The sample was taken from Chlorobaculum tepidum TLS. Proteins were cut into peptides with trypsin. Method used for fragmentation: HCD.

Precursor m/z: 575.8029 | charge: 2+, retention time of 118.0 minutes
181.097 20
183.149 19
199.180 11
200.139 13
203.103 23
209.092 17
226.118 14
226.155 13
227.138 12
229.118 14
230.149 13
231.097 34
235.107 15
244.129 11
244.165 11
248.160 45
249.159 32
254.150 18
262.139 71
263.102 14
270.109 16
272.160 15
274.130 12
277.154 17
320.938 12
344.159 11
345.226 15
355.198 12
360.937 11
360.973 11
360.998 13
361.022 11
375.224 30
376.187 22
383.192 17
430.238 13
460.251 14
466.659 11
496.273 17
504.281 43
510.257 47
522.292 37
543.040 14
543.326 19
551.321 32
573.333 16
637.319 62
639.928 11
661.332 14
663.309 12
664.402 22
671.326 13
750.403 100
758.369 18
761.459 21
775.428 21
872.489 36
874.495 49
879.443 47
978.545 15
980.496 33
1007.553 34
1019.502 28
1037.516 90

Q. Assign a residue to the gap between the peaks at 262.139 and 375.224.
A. Difference 113.085, in line with leucine or isoleucine (L/I) (residue mass 113.084).

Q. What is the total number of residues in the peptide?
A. It contains 10 residues.

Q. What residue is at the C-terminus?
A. K (lysine).

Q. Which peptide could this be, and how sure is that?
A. LGTELDFIDK
Certainty: near certain, 99%

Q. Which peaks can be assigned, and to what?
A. 750.403 is y6 | 1037.516 is y9 | 262.139 is y2 | 637.319 is y5 | 879.443 is y7 | 510.257 is y9-H2O^2 | 504.281 is y4-H2O | 522.292 is y4 | 231.097 is TE internal | 980.496 is y8 | 375.224 is y3 | 1019.502 is y9-H2O | 203.103 is TE-CO internal | 376.187 is LDF internal | 254.150 is b3-H2O | 758.369 is b7-H2O | 383.192 is b4-H2O | 496.273 is b5-H2O | 272.160 is b3 | 235.107 is DF-CO internal | 229.118 is LD internal | 263.102 is DF internal | 244.129 is y2-H2O | 244.165 is a3

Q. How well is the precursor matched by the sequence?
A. Since the calculated m/z is 575.8032, the error works out to -0.4 ppm.

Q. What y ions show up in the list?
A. y2, y3, y4, y5, y6, y7, y8 and y9.

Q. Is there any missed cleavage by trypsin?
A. The peptide contains none.

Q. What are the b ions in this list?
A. b3.